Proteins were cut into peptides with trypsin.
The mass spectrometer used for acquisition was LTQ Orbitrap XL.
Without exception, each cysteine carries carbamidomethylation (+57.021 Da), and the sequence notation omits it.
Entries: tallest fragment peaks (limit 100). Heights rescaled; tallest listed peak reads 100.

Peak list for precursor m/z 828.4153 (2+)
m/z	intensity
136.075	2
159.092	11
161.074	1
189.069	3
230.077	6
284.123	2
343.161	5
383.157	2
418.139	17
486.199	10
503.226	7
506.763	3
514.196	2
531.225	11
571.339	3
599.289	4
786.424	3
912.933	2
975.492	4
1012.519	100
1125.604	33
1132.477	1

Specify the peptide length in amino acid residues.
14 residues.

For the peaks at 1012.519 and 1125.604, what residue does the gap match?
The residue mass of leucine or isoleucine (L/I) is 113.084, which matches the gap of 113.085.

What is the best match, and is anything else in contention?
GMNDILPEQSPLWR
How sure: highly likely

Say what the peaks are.
159.092 Imm-W, 161.074 a2, 189.069 b2, 230.077 ND internal, 343.161 NDI internal, 418.139 b4, 503.226 a5, 506.763 y8++, 514.196 b5-NH3, 531.225 b5, 571.339 y4, 786.424 y6, 1012.519 y8, 1125.604 y9

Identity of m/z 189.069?
m/z 189.069 = b2; the first 2 residues (GM), charge 1+.

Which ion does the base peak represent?
It is y8 at m/z 1012.519: the last 8 residues (PEQSPLWR), charge 1+.

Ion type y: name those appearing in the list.
y4, y6, y8 and y9.